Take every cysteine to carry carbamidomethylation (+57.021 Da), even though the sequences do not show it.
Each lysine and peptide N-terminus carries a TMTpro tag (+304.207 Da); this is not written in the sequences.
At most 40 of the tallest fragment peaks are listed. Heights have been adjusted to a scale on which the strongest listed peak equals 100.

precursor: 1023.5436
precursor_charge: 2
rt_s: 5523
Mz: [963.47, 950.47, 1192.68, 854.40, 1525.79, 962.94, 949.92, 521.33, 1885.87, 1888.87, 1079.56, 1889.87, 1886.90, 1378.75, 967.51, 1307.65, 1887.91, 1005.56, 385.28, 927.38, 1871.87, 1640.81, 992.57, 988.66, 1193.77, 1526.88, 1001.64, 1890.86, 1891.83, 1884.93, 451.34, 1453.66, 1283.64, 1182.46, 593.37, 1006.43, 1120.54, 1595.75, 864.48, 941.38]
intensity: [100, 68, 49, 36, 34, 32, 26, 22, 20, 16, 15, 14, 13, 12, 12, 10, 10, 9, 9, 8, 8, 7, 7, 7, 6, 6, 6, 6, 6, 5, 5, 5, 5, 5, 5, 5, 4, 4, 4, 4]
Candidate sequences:
- TDFADLSQTGLAALYR 0.99
Mods: only the fixed ones
Molecular formula: C85[13C]7H145N21[15N]2O29
Precursor mass error: -1.3 ppm
Bonds covered: 12 of 15
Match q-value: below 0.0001
Source protein: Uncharacterized protein (KY5_2769c, A0A291Q8H1)
Precursor neutral mass: 2045.073 Da
What each peak is:
451.34,y3
593.37,y5
864.48,y8
992.57,y9
1079.56,y10
1192.68,y11
1307.65,y12
1378.75,y13
1525.79,y14
1640.81,y15
521.33,b2
854.40,b5
967.51,b6
1182.46,b8
1283.64,b9
1453.66,b11
1595.75,b13
1871.87,b15
1193.77,y11+i
1526.88,y14+i

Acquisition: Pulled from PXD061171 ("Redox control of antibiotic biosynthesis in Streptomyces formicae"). The material is from Streptomyces formicae. Cleavage enzyme: trypsin. The peptide ions were fragmented by CID; the mass spectrometer was Orbitrap Eclipse. Low-resolution MS/MS; allow 0.5 m/z on fragment masses.